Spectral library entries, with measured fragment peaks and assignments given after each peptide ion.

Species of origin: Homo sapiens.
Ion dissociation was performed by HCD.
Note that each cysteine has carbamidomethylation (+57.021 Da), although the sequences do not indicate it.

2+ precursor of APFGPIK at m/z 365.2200
110.073   12
110.524   5
116.072   2
119.740   2
120.082   15 "immonium F"
129.103   37 "y1-H2O"
130.088   27 "y1-NH3"
136.077   4
136.732   2
141.103   42 "a2"
147.114   37 "y1"
155.083   3 "int GP"
169.099   24 "b2"
175.121   6
183.150   24 "int PI-CO"
199.182   19
203.054   3
211.146   3 "int PI"
216.099   3
217.136   31 "int PF-CO"
222.126   6
227.176   4
231.202   3
240.173   5
245.131   7 "int PF"
250.119   3
260.199   5 "y2"
264.981   3
291.169   8
302.153   14 "int PFG"
329.704   29 "y6++"
339.244   4 "y3-H2O"
348.193   12
357.252   17 "y3"
384.470   3
387.243   22
414.237   3
414.276   58 "y4"
442.095   14
454.870   4
484.295   15
503.324   4
512.291   6 "int PFGPI"
514.670   3
523.702   4
540.555   4
559.580   3
561.344   100 "y5"
658.399   28 "y6"
Conf.: 99%